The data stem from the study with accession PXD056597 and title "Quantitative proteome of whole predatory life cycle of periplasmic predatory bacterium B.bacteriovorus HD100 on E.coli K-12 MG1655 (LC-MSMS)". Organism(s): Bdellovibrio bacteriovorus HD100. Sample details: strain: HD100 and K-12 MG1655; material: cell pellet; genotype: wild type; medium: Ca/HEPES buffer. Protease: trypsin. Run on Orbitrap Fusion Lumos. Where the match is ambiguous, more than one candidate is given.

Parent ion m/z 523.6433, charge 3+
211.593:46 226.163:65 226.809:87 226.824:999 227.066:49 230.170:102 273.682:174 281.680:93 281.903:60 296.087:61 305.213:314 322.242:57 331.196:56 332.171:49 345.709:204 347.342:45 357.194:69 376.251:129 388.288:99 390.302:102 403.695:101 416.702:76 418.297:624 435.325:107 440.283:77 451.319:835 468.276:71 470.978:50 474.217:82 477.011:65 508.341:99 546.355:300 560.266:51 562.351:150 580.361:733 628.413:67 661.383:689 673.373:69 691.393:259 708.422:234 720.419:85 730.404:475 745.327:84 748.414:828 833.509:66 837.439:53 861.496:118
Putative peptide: (+304.21)-LQDSLQEK(+304.21) 0.99
Chemical formula: C56[13C]14H119N13[15N]4O22; Backbone bonds with an ion: 7 of 7; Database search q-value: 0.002; From protein: Adenine deaminase (ade, Q6MJY0); Position in protein: 368-375
Fragment assignments: 226.16 -> y1^2; 281.68 -> y2-H2O^2; 305.21 -> cleaved tag; 345.71 -> y3-H2O^2; 390.30 -> a1; 418.30 -> b1; 451.32 -> y1; 546.36 -> b2; 562.35 -> y2-H2O; 580.36 -> y2; 661.38 -> b3; 691.39 -> y3-NH3; 708.42 -> y3; 720.42 -> a4; 730.40 -> b4-H2O; 748.41 -> b4; 833.51 -> a5; 861.50 -> b5